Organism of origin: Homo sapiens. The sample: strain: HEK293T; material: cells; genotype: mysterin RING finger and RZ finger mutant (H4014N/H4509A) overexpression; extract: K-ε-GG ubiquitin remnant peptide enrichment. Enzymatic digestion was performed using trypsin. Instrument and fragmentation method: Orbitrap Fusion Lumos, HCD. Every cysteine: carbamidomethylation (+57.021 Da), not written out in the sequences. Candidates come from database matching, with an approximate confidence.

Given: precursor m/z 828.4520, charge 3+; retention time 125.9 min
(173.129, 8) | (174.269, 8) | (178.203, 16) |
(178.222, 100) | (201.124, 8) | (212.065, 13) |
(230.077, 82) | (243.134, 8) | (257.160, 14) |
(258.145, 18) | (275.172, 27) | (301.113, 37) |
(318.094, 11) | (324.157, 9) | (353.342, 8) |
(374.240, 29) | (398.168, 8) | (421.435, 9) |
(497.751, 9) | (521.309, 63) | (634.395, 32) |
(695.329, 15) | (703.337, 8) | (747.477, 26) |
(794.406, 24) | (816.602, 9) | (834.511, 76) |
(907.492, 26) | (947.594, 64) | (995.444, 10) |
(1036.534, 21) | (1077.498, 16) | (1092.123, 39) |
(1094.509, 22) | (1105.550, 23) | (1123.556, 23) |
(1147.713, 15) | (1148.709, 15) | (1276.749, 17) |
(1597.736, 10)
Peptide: DNAPPEK[+114.0429]EVIESLLSLLFVQK
Certainty: 99%
Modifications: a diglycine remnant of ubiquitin on K7 | Error: +0.9 ppm | Bonds covered: 14 of 20 | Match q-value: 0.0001 | From protein: E3 ubiquitin-protein ligase RNF213 (RNF213, Q63HN8) | Species: Homo sapiens | Neutral mass: 2482.334 Da | Residues whose order the peaks leave open: D1-N2, P5-E8, S12-L13, Q20-K21
Interpreted peaks: 275.172 y2; 374.240 y3; 521.309 y4; 634.395 y5; 747.477 y6; 834.511 y7; 947.594 y8; 1147.713 y10; 1276.749 y11; 1092.123 y18(2+); 230.077 b2; 301.113 b3; 398.168 b4; 995.444 b8; 1094.509 b9; 257.160 y2-18; 258.145 y2-17; 212.065 b2-18; 1077.498 b9-17; 703.337 b12-18(2+); 173.129 internal-SL-28; 201.124 internal-SL; 243.134 internal-IE; 324.157 internal-PPE; 794.406 internal-PPEK[+114.0429]EV; 1148.709 y10 iso1